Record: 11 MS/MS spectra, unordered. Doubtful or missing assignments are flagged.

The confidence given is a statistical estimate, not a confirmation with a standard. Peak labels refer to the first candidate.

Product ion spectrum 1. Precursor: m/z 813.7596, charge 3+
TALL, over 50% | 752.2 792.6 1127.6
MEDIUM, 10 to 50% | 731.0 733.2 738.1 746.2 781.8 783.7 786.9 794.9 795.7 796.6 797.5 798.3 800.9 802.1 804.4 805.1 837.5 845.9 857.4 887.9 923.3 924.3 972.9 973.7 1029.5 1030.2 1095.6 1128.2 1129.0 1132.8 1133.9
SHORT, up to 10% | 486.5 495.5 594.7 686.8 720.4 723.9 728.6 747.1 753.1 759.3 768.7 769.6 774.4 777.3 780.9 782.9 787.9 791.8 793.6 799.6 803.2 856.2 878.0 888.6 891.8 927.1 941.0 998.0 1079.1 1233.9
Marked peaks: no ion series assigned
Best hit: no confident match

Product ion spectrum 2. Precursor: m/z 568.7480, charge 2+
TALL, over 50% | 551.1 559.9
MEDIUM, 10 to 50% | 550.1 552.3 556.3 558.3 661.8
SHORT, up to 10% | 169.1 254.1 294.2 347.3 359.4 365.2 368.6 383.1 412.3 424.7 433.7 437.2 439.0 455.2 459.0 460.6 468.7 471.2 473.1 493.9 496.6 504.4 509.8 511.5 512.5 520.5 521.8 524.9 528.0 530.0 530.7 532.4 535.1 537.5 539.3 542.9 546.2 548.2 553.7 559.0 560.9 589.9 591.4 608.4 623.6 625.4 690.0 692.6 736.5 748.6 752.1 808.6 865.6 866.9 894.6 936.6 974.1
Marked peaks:
- prec-H2O^2+, 559.9
- b3-H2O, 254.1
- y3-H2O, 347.3
- b6-H2O, 625.4
- y5, 608.4
- y2, 294.2
- y3, 365.2
Best hit: EAAEQNEAM(+15.99)K, probability 98%
Modified residues: oxidation on M9 | Chemical formula: C44H73N13O20S | Error: -0.1 ppm | Intensity explained: 15% | Residues whose order the peaks leave open: E1-Q5, N6-E7, M9-K10

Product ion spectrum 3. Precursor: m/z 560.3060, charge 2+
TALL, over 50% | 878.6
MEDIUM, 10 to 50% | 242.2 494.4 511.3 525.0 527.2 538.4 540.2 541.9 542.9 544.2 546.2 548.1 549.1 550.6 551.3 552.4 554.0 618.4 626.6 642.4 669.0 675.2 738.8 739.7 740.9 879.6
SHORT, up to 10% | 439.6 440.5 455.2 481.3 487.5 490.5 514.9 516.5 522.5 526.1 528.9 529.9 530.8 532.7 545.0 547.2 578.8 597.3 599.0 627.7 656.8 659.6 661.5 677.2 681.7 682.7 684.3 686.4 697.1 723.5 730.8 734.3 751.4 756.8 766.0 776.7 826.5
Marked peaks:
- y8, 878.6
- y8 iso1, 879.6
- prec-H2O^2+, 551.3
- y4, 494.4
- b6, 626.6
- b2, 242.2
- b5, 511.3
- b4, 440.5
- b7, 723.5
Best hit: LKPTADPSYK, probability 50%; or another sequence or form, probability 50%

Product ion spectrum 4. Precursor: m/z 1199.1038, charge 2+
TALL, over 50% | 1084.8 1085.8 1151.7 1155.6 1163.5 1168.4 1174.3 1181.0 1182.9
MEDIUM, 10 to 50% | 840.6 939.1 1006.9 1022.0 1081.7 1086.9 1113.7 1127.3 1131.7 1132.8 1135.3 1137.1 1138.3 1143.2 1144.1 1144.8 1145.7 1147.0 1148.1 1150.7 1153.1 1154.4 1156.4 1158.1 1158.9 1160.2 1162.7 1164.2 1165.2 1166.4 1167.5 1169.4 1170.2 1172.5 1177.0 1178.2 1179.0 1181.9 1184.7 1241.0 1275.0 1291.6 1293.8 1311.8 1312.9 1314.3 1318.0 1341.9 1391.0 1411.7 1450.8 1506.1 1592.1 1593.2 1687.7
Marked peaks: no ion series assigned
Best hit: unidentified

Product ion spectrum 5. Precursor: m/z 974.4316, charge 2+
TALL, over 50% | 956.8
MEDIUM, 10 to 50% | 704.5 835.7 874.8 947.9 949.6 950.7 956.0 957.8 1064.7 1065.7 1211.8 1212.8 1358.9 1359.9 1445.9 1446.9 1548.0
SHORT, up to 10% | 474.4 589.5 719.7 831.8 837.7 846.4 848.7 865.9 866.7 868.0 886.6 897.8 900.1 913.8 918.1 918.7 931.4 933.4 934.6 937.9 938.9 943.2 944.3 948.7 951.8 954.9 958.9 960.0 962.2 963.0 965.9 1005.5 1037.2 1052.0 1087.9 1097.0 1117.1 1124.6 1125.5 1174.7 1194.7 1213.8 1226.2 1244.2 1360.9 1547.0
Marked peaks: no ion series assigned
Best hit: none found

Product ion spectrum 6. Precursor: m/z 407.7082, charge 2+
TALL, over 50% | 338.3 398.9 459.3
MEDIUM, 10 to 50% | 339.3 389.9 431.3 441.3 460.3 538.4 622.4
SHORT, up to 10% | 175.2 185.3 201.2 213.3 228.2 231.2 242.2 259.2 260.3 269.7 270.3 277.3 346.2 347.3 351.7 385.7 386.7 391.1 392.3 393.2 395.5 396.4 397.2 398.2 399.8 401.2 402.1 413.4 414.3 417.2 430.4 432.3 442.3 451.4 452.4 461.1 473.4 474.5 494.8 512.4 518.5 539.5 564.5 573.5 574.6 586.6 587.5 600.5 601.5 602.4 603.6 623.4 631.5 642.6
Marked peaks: no ion series assigned
Best hit: no confident match

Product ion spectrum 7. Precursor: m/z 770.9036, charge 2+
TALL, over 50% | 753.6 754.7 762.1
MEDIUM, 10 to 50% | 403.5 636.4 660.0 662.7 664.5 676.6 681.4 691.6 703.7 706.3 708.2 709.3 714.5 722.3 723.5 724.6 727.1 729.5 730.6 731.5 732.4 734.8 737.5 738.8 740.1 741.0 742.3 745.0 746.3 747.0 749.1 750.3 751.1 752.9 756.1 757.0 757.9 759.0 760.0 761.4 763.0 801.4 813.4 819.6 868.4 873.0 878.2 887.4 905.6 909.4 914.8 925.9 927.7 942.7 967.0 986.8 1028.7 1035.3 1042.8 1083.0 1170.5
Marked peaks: no ion series assigned
Best hit: unknown

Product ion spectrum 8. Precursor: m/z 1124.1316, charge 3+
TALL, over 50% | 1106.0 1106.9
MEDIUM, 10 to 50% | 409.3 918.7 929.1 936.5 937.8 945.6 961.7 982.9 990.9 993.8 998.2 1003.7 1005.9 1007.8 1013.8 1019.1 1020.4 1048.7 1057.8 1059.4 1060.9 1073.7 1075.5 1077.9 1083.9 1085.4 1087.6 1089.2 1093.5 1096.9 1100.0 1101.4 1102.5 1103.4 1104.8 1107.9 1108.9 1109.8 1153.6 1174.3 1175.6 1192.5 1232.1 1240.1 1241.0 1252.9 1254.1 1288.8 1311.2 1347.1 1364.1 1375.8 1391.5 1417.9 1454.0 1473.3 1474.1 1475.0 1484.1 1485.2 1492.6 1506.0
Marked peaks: no ion series assigned
Best hit: unknown

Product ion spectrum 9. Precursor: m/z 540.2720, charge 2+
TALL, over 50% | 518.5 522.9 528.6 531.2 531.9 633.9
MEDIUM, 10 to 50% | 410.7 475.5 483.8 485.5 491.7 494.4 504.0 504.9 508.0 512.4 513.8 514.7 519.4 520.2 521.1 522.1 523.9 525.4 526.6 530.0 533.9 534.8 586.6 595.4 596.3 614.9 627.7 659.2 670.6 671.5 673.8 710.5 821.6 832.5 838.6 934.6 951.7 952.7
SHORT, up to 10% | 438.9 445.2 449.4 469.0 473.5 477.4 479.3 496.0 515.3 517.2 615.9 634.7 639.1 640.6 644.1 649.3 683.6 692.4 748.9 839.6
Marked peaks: no ion series assigned
Best hit: no reliable match

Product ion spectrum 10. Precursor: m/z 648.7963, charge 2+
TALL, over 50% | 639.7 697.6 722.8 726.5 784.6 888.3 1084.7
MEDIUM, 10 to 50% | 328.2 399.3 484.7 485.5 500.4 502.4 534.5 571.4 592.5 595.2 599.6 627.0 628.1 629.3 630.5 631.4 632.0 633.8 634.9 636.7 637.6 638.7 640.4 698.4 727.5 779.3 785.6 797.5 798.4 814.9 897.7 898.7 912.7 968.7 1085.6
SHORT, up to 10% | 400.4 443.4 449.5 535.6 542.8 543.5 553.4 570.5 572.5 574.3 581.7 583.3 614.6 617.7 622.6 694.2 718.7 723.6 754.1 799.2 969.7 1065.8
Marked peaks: no ion series assigned
Best hit: unidentified

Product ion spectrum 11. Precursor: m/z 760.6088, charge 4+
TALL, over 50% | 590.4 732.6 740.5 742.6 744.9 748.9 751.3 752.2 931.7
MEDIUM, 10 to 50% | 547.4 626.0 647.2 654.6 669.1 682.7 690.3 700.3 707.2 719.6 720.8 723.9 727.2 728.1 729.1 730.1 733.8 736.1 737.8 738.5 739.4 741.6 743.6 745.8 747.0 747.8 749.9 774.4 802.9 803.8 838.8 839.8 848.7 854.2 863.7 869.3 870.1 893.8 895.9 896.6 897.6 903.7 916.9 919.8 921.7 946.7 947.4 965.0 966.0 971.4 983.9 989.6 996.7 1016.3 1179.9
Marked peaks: no ion series assigned
Best hit: not identified

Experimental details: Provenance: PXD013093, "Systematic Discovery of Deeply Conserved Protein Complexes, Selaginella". Sample origin: Selaginella moellendorffii. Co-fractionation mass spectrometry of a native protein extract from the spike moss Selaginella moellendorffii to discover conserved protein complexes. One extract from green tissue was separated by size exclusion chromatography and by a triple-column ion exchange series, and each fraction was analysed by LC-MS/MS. enzyme=trypsin. Tandem mass spectra were obtained on Orbitrap Fusion Lumos. Fragment m/z values are accurate only to about 0.5.